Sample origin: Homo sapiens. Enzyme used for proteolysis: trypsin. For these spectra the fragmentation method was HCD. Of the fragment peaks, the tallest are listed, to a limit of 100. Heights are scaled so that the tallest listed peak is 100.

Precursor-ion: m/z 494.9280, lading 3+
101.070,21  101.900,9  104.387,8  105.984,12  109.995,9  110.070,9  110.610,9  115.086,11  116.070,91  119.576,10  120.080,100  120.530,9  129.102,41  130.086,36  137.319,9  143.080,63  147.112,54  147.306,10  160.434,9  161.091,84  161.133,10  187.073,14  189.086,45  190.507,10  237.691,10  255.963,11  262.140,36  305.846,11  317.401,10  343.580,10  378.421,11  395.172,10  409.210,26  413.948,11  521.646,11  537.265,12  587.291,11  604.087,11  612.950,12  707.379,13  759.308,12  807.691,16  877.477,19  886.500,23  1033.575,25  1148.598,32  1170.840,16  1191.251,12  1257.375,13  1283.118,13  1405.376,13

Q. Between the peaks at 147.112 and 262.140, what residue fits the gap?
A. It works out to 115.028, which fits aspartate (D) (residue mass 115.027).

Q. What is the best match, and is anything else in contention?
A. STFNRLGGLQFDK [very high]

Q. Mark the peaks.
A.
- 101.070: Imm-Q
- 120.080: Imm-F
- 129.102: y1-18
- 130.086: y1-17
- 147.112: y1
- 161.091: a2
- 189.086: b2
- 262.140: y2
- 409.210: y3
- 537.265: y4
- 707.379: y6
- 877.477: y8
- 1033.575: y9